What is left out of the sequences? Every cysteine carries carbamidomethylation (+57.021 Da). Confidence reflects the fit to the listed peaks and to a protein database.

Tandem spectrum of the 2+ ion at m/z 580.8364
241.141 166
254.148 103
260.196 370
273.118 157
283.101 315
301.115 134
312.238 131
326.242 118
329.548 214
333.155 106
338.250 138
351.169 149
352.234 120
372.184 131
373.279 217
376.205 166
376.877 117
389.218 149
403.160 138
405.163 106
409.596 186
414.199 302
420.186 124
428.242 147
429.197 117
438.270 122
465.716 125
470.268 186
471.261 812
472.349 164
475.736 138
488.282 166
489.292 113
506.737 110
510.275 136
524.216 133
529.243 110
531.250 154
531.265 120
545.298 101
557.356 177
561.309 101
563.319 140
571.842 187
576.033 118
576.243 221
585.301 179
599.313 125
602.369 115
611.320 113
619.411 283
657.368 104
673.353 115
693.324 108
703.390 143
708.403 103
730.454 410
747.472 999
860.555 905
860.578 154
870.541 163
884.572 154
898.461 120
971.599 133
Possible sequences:
1) DGQIQFVLLK	confident
Elemental formula: C54H89N13O15
Monoisotopic mass: 1159.6601 Da
Mass error: -1.6 ppm
Bond coverage: 6 of 9
Neutral mass: 1159.658 Da
Order not fixed by the main ion series: D1-Q3, L9-K10
Peak annotations: y2 260.196 | a3 273.118 | b3-H2O 283.101 | b3 301.115 | int VLL 326.242 | y3 373.279 | int IQF 389.218 | b4 414.199 | y4 472.349 | int IQFV 488.282 | prec-H2O++ 571.842 | y5 619.411 | y6-NH3 730.454 | y6 747.472 | y7 860.555 | y8-NH3 971.599

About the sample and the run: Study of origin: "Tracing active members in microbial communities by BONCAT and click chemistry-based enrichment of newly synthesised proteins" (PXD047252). Species in the dataset: Saccharomyces cerevisiae and Escherichia coli str. K-12 substr. W3110. Sample details: extract: newly synthesised protein eluate (amino acid-blocked streptavidin beads). The enzyme used for digestion was trypsin. The instrument used was Bruker Daltonics timsTOF series.